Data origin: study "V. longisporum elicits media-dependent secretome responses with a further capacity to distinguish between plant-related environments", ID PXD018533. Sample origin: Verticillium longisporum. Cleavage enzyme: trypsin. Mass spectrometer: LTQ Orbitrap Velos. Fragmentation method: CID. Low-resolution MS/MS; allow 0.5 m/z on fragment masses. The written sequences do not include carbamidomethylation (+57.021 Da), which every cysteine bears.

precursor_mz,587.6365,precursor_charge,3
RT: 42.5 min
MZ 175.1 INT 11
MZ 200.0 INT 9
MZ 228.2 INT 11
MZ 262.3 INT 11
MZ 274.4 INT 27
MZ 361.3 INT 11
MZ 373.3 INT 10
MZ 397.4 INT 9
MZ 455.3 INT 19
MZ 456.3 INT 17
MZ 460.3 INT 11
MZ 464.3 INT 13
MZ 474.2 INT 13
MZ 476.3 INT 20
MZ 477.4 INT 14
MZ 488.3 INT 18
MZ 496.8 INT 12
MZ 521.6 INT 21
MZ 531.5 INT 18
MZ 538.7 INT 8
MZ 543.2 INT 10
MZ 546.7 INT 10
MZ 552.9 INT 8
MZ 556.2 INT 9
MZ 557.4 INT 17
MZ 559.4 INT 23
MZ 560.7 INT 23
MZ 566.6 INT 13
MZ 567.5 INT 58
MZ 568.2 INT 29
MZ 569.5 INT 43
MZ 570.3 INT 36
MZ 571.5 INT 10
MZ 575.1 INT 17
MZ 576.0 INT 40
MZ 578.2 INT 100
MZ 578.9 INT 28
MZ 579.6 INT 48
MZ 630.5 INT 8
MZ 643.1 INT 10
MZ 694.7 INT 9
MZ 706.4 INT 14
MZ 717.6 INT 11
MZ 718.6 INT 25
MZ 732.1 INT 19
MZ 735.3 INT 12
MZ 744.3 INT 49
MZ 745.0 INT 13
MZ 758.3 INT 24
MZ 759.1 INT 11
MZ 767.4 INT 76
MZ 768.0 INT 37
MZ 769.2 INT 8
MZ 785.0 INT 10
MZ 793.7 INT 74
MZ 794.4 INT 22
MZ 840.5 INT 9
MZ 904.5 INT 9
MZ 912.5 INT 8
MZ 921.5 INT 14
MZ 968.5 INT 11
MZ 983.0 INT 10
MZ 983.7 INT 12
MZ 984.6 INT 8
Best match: NIASALAQAGASM[+15.9949]ADVVR, 99%
Modified residues: oxidation on M13
Elemental formula: C72H125N23O26S
Precursor error: -0.6 ppm
Share of listed intensity explained: 29%
Measured neutral mass: 1759.888 Da
Stretches of unproven order: N1-I2, S4-Q8, G10-A11
Labelled peaks:
  175.1 y1
  274.4 y2
  373.3 y3
  488.3 y4
  559.4 y5
  706.4 y6
  397.4 y7++
  921.5 y9
  496.8 y10++
  732.1 y15++
  767.4 y16++
  228.2 b2
  840.5 b9
  968.5 b11
  744.3 b16++
  793.7 y7 or b17++